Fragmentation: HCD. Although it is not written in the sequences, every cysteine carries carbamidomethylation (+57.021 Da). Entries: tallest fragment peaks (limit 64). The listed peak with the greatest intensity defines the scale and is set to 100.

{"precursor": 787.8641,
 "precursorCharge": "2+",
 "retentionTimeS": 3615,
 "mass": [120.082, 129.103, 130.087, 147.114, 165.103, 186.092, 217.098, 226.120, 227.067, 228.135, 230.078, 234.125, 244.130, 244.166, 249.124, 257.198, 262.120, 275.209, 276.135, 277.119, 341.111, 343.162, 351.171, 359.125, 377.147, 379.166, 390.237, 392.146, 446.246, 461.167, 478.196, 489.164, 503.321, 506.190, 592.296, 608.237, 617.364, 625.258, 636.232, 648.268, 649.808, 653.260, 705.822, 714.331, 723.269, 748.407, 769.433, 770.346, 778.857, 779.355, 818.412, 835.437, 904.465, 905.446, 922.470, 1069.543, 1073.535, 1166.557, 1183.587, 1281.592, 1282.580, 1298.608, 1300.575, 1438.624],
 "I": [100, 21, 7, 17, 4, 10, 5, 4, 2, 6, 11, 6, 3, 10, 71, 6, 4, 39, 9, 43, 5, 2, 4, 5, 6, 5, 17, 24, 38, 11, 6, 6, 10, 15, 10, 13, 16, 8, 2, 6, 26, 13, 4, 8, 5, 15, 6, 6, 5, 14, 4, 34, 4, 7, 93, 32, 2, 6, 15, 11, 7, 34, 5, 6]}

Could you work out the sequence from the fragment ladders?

Precursor record: m/z 787.8641 | charge 2+ | neutral mass 1573.714 Da.

y series from the C-terminal end, starting value H2O + H+ (19.018):
y1 147.114: +128.096 = K
y2 275.209: +128.095 = K
y3 390.237: +115.028 = D
y4 503.321: +113.084 = L/I
y5 617.364: +114.043 = N
y6 748.407: +131.043 = M
y7 835.437: +87.030 = S
y8 922.470: +87.033 = S
y9 1069.543: +147.073 = F
y10 1183.587: +114.044 = N
y11 1298.608: +115.021 = D
Subtract the last y ion from the whole peptide (MH+): 276.11 = a gap that may be E + F (this step gives no order)

Reading from the N-terminal end, the b series starts at a proton (1.007):
b2 277.119: +276.112 = a gap that may be E + F (this step gives no order)
b3 392.146: +115.027 = D
b4 506.190: +114.044 = N
b5 653.260: +147.070 = F

The steps fix {276.112}DNFSSMNLDKK, where a mass stands for residues that they leave open. Read L as L or I.

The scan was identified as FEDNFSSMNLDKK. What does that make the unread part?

276.112: FE, 276.111 by calculation
Its calculated mass is 1573.708 Da, and the precursor gives 1573.714.

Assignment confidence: 0.99
Ion assignments:
120.082	imm F
129.103	y1-H2O
130.087	y1-NH3
147.114	y1
228.135	internal NL
230.078	internal DN
234.125	internal NF-CO
244.130	internal DK
249.124	a2
257.198	y2-H2O
262.120	internal NF
275.209	y2
277.119	b2
343.162	internal NLD
377.147	internal DNF
390.237	y3
392.146	b3
478.196	a4
489.164	b4-NH3
503.321	y4
506.190	b4
592.296	y10++
617.364	y5
636.232	b5-NH3
649.808	y11++
653.260	b5
705.822	y12-NH3++
714.331	y12++
723.269	b6-NH3
748.407	y6
778.857	precursor-H2O++
779.355	precursor-NH3++
818.412	y7-NH3
835.437	y7
904.465	y8-H2O
905.446	y8-NH3
922.470	y8
1069.543	y9
1166.557	y10-NH3
1183.587	y10
1281.592	y11-NH3
1298.608	y11